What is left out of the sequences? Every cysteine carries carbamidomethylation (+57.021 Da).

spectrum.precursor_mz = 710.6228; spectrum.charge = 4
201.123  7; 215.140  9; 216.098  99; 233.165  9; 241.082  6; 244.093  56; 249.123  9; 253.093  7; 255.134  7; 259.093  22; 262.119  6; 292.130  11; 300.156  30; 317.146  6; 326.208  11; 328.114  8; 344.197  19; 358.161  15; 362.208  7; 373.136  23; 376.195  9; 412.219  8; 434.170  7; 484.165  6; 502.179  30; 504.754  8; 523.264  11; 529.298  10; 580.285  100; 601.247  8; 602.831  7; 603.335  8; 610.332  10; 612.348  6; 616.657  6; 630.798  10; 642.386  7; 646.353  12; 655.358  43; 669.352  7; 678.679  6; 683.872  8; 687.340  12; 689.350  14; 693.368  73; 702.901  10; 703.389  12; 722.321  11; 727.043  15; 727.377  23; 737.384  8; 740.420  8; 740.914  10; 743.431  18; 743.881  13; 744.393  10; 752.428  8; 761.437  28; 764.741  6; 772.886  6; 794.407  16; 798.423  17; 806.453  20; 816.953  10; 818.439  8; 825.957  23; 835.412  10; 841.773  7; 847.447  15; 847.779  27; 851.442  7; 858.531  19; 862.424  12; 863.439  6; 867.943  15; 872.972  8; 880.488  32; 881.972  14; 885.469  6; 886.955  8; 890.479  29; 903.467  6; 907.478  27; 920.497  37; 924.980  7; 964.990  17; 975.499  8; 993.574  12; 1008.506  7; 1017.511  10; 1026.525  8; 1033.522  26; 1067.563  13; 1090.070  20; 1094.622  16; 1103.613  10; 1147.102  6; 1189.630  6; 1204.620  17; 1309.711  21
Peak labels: y3 = 376.195; y4 = 523.264; y5 = 580.285; y6 = 693.368; y7 = 806.453; y8 = 920.497; y9 = 1067.563; y10 = 1204.620; y13++ = 772.886; y15++ = 907.478; y16++ = 964.990; y17++ = 1033.522; y17+++ = 689.350; y18++ = 1090.070; y18+++ = 727.043; y19+++ = 764.741; y20+++ = 798.423; y21+++ = 847.447; b3 = 300.156; b9 = 1026.525; b15++ = 886.955; b17++ = 1017.511; b17+++ = 678.679; y8-NH3 = 903.467; b9-H2O = 1008.506; int. GFS = 292.130; int. LFT-H2O = 344.197; int. LFT = 362.208; y18+++ iso1 = 727.377; y21+++ iso1 = 847.779
Shortlist:
- DALFTILHDLRPQDHFNIIGFSNR	very high
Chemical formula: C129H195N37O36
Theoretical neutral mass: 2838.4565 Da
Precursor error: +2.0 ppm
Bond coverage: 16 of 23
Order taken from the database: D1-L3, L10-R11, P12-D14, S22-R24

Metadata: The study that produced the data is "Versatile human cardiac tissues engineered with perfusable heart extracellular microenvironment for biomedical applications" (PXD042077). The specimen is from Sus scrofa domesticus. Recorded for this sample: material: decellularized heart extracellular matrix hydrogel. Proteolysis: trypsin. Precursors were fragmented using HCD; instrument: Q Exactive HF.